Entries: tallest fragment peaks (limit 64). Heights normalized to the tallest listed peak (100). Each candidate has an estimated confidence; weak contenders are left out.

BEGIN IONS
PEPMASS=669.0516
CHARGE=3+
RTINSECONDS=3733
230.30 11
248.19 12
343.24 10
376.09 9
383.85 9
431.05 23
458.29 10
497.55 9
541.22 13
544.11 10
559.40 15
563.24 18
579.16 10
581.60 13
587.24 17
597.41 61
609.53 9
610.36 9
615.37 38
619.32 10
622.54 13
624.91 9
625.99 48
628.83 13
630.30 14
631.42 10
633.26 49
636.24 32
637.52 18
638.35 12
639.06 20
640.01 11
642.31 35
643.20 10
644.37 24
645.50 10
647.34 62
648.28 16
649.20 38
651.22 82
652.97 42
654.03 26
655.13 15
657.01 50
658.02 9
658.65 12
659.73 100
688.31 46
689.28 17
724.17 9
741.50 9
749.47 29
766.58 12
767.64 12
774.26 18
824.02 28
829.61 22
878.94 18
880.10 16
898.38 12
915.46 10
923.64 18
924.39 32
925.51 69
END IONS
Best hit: (tmt)-EVTEPLNLNPAK(ac)RPR (0.99)
Formula: C85[13C]4H150N25[15N]O26; Monoisotopic mass: 2004.1319 Da; Mass error: +0.5 ppm; Explained intensity: 22%; Cleavages seen: 8 of 14; Order not shown by the fragments: P5-L6, P10-R15
Matched peaks: {"766.58": "y6", "497.55": "y8++", "659.73": "y11++", "724.17": "y12++", "824.02": "y14++", "458.29": "b2", "559.40": "b3", "688.31": "b4", "898.38": "b6", "563.24": "b8++", "749.47": "y6-NH3", "541.22": "b3-H2O", "689.28": "b4 M+1"}

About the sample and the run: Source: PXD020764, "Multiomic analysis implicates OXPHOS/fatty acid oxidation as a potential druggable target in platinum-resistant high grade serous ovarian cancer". The sample is from Homo sapiens. Sample details: material: cells; health: high grade serous ovarian cancer; extract: acetyl-lysine peptide enrichment (acetylome); multiplexed conditions: cell line pairs (platinum-sensitive and resistant), carboplatin 8 h, 24 h or vehicle, plus bridge channel. Proteolysis: trypsin. Setup: Orbitrap Fusion, CID. The fragment scans are low resolution (about ±0.5 m/z).